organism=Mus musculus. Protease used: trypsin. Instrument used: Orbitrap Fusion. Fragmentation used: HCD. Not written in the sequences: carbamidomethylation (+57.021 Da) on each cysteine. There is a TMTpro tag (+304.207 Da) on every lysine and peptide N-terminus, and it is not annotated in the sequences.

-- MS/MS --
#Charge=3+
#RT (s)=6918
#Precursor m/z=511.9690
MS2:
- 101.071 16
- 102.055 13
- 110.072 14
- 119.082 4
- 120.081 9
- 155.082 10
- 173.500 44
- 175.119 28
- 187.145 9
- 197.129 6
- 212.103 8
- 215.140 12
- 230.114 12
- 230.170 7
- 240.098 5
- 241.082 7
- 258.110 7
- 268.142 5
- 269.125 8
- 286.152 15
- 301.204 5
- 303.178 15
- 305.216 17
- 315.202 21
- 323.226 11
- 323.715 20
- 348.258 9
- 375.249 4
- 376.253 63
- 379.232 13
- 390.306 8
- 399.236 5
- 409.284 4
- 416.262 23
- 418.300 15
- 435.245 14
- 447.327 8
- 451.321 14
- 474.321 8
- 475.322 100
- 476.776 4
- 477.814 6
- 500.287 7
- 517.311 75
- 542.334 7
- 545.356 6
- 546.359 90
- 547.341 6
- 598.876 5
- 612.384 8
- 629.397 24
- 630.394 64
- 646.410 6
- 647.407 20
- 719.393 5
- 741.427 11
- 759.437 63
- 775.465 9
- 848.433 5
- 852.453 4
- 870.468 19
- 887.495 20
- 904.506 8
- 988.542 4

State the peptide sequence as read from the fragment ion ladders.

Precursor neutral mass is 1532.885 Da (m/z 511.9690, charge state 3+).

y series, C-terminal end first, starting from the mass of water plus a proton (19.018):
y1 175.119: +156.101 = R
y2 303.178: +128.059 = Q
y3 416.262: +113.084 = L/I
y4 517.311: +101.049 = T
y5 630.394: +113.083 = L/I
y6 759.437: +129.043 = E
y7 887.495: +128.058 = Q
y8 988.542: +101.047 = T
Step from the last y ion to MH+: 545.35 = perhaps L/I + Q, after taking off the terminal +304.21 (order unknown)

Reading the b ions from the N-terminus, with a proton (1.007) as the start:
b1 376.253: +375.246 = A with the terminal +304.21
b2 475.322: +99.069 = V
b3 546.359: +71.037 = A
b4 647.407: +101.048 = T
b5 775.465: +128.058 = Q
b6 904.506: +129.041 = E

The peptide that matches is AVATQELTLQR, with a calculated mass of 1532.885 Da. The steps do not tell L from I, so the letters chosen there are not shown by the ladders.

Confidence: 99%
Ion assignments:
mz,ion
475.32,b2
546.36,b3
517.31,y4
630.39,y5
759.44,y6
376.25,b1
175.12,y1
629.40,b4-H2O
416.26,y3
647.41,b4
887.50,y7
870.47,y7-NH3
305.22,cleaved tag
101.07,imm Q
286.15,y2-NH3
303.18,y2
435.25,y7-H2O 2+
102.06,imm E
230.11,TQ internal
215.14,LT internal
741.43,y6-H2O
348.26,a1
775.47,b5
187.15,LT-CO internal
612.38,y5-H2O
904.51,b6
212.10,TQ-H2O internal
447.33,a2
500.29,y4-NH3
258.11,QE internal
197.13,LT-H2O internal
240.10,QE-H2O internal
399.24,y3-NH3
988.54,y8